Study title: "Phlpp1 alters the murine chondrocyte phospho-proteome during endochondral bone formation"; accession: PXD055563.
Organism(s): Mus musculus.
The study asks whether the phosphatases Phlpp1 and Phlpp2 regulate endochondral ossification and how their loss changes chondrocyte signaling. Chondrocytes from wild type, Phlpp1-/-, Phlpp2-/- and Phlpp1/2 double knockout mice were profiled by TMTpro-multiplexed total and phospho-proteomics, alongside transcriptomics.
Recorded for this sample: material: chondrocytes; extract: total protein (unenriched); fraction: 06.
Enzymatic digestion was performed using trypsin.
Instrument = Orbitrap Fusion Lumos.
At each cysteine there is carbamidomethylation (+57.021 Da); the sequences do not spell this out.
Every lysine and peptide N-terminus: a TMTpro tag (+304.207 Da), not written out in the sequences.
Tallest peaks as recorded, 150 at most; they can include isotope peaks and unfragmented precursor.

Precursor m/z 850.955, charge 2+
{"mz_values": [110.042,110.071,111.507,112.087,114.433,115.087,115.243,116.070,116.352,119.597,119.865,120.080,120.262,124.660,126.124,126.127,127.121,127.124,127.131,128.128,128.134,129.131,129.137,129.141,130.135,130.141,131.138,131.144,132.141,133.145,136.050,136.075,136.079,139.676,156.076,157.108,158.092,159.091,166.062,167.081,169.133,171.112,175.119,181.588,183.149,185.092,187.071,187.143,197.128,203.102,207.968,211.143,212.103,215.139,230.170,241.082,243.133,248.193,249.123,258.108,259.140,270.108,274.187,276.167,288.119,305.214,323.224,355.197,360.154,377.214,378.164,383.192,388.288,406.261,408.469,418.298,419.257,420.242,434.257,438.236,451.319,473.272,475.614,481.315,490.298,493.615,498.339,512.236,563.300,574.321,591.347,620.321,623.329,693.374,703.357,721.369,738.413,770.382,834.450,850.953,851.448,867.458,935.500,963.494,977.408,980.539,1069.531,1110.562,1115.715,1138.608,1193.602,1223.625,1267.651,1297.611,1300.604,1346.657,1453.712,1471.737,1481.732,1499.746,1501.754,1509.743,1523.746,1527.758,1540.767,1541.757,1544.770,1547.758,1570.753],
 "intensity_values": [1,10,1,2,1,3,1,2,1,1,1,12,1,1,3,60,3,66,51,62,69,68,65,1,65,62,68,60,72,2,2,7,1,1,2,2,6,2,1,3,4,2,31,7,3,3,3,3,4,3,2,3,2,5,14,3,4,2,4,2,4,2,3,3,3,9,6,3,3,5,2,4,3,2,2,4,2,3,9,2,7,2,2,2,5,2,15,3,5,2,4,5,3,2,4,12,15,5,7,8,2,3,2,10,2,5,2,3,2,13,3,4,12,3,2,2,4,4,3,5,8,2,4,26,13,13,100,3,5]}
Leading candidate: EEGTLEFTLTTR
Est. probability: 99%
Mods: only the fixed ones
Chemical formula: C68[13C]7H122N16[15N]2O26
Calculated monoisotopic mass: 1699.8953 Da
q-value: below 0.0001
Source protein: Chondroitin sulfate proteoglycan 4 (Cspg4, Q8VHY0)
Protein positions: 223-234
Protein's organism: Mus musculus
Observed mass: 1699.895 Da
Peak identities: imm(R-NH3) at 112.087; imm(F) at 120.080; reporter ion at 126.124; reporter ion at 126.127; reporter ion at 127.121; reporter ion at 127.124; reporter ion at 127.131; reporter ion at 128.128; reporter ion at 128.134; reporter ion at 129.131; reporter ion at 129.137; reporter ion at 129.141; reporter ion at 130.135; reporter ion at 130.141; reporter ion at 131.138; reporter ion at 131.144; reporter ion at 132.141; reporter ion at 133.145; y1-H2O+ at 157.108; y1-NH3+ at 158.092; y1+ at 175.119; y2-NH3+ at 259.140; EGT-H2O internal at 270.108; y2+ at 276.167; EGT internal at 288.119; whole tag at 305.214; EFT-H2O internal at 360.154; y3+ at 377.214; EFT internal at 378.164; a1+ at 406.261; b1+ at 434.257; y4-NH3+ at 473.272; y4+ at 490.298; b2+ at 563.300; y5-NH3+ at 574.321; y5+ at 591.347; b3+ at 620.321; a4+ at 693.374; b4-H2O+ at 703.357; b4+ at 721.369; y6+ at 738.413; b5+ at 834.450; precursor++ at 850.953; precursor++ isotope at 851.448; y7+ at 867.458; a6+ at 935.500; b6+ at 963.494; y8+ at 980.539; b7+ at 1110.562; y10+ at 1138.608; b8-H2O+ at 1193.602; y11+ at 1267.651